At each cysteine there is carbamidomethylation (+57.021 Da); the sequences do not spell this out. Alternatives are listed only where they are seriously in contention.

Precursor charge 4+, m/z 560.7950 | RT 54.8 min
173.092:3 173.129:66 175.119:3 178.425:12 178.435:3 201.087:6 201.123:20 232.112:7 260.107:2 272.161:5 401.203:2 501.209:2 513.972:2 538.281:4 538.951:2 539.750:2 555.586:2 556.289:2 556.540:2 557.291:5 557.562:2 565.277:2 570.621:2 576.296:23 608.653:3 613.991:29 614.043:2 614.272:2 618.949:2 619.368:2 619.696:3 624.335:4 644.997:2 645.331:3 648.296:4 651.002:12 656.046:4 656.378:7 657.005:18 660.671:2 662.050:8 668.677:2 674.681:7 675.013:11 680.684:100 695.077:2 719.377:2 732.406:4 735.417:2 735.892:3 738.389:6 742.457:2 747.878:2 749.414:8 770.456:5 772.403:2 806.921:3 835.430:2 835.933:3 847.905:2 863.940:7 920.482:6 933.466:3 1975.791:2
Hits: {"SLAELGGHLDQQVEEFRRR": "99%"}
Molecular formula: C95H154N32O31
Precursor error: +2.3 ppm
Backbone bonds with an ion: 9 of 18
Precursor neutral mass: 2239.151 Da
Stretches of unproven order: S1-L2, L9-D10, Q11-R18
Peak labels: int AE-CO at 173.092, a2 at 173.129, y1 at 175.119, int AE at 201.087, b2 at 201.123, b3 at 272.161, b4 at 401.203, y12^3+ at 538.281, p-H2O^4+ at 556.289, p-NH3^4+ at 556.540, y13^3+ at 557.291, y14^3+ at 576.296, y15^3+ at 613.991, y9^2+ at 624.335, y16^3+ at 657.005, y17^3+ at 680.684, y11^2+ at 738.389, y12^2+ at 806.921, y13^2+ at 835.430, y13^2+ M+1 at 835.933, y14^2+ at 863.940, y15^2+ at 920.482

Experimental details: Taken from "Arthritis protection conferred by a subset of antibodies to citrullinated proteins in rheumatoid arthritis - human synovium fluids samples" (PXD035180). Source species: Homo sapiens. The sample: material: synovial fluid, immunoprecipitated; clinical group: rheumatoid arthritis. Digestion enzyme: trypsin. The peptide ions were fragmented by HCD; the mass spectrometer was Orbitrap Fusion Lumos.